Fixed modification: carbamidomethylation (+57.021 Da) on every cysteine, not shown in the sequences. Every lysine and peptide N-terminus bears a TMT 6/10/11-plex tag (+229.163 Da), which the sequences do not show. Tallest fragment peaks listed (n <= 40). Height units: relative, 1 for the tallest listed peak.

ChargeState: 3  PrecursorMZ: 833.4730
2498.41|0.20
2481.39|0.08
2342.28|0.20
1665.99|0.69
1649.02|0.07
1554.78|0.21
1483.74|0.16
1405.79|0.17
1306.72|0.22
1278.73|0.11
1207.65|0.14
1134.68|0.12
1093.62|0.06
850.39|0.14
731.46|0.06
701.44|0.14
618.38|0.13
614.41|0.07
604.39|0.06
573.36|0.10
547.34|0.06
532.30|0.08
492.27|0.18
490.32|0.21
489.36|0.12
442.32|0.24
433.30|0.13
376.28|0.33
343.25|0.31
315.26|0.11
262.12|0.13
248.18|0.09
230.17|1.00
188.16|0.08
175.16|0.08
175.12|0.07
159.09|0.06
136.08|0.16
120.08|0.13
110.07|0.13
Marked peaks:
| m/z | ion |
|---|---|
| 376.28 | y1 +K |
| 433.30 | y2 +G |
| 490.32 | y3 +G |
| 618.38 | y4 +Q |
| 731.46 | y5 +L |
| 1093.62 | y8 +FNT |
| 1649.02 | y11 +KVV |
| 492.27 | b2 +FD |
| 850.39 | b5 +GWD |
| 1207.65 | b6 +K |
| 1306.72 | b7 +V |
| 1405.79 | b8 +V |
| 1278.73 | a7 |
| 2498.41 | precursor |
| 120.08 | imm F |
| 159.09 | imm W |
| 230.17 | cleaved tag |
Top candidate: FDGWDKVVFNTLQGGK
Confidence in the match: firm, 99%
Modified residues: only the fixed ones | Elemental formula: C108[13C]12H183N24[15N]3O30 | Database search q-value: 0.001 | Protein match: Galectin-4 (LGALS4, P56470) | Location: 68-83 | Species: Homo sapiens | Measured neutral mass: 2497.397 Da | Residues the ladder does not order: F1-D2, G3-D5, F9-T11

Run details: Biological source: Homo sapiens. Biopsies lysed in 8 M urea, homogenized, reduced/alkylated, trypsin digested, TMT-11plex labelled and pooled; offline reverse-phase fractionation (discovery cohort); TiO2 phosphopeptide enrichment; Easy nLC 1200 nanoflow LC on Q Exactive HF-X, HCD; MaxQuant search. Recorded for this sample: material: esophageal biopsy; multiplexed: Barrett's esophagus, paired adjacent normal and non-Barrett's control biopsies. The digestion used trypsin. Analysis was carried out on Q Exactive HF-X. Peaks come from MaxQuant's processed lists, in which most multiply charged fragments are given as 1+.